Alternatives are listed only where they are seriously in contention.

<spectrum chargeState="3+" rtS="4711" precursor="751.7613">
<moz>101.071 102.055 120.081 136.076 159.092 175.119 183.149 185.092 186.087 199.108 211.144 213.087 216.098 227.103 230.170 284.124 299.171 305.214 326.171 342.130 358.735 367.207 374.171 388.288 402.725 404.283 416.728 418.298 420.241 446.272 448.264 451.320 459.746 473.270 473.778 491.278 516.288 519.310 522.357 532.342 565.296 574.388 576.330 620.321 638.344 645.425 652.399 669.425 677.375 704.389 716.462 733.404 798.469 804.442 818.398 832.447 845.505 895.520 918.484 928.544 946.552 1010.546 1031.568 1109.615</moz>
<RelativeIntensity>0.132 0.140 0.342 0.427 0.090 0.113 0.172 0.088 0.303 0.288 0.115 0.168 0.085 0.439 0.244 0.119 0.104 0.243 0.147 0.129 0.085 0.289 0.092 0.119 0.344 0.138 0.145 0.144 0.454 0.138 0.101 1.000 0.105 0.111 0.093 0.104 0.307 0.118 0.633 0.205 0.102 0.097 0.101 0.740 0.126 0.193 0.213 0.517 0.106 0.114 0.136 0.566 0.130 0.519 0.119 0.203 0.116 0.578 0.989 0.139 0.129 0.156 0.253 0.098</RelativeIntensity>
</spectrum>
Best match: [+304.2071]-N[+0.9840]AELANLLVDPEFAK[+304.2071]
Confidence: almost certain, 99%
Precursor mass error: +3.2 ppm | Explained intensity: 63% | Bonds covered: 14 of 14 | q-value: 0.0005 | Source protein: 6-phosphogluconate dehydrogenase, decarboxylating 2 (PGD2, Q9FWA3) | Organism: Arabidopsis thaliana
Annotation:
- 451.320: y1
- 522.357: y2
- 669.425: y3
- 798.469: y4
- 895.520: y5
- 448.264: y5²⁺
- 1010.546: y6
- 1109.615: y7
- 420.241: b1
- 491.278: b2
- 620.321: b3
- 733.404: b4
- 804.442: b5
- 918.484: b6
- 1031.568: b7
- 652.399: y3-NH3
- 473.270: b2-H2O
- 185.092: internal-DP-CO
- 186.087: internal-AN
- 199.108: internal-PE-CO
- 213.087: internal-DP
- 227.103: internal-PE
- 299.171: internal-LAN
- 342.130: internal-DPE
- 374.171: internal-PEF
- 102.055: imm. E
- 120.081: imm. F
- 305.214: cleaved tag

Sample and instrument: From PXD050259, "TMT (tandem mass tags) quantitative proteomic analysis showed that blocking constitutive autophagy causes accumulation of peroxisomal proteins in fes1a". The biological material was derived from Arabidopsis thaliana. Recorded for this sample: material: seedlings; medium: MS solid medium. Cleaved with trypsin. Measured on Q Exactive HF (HCD).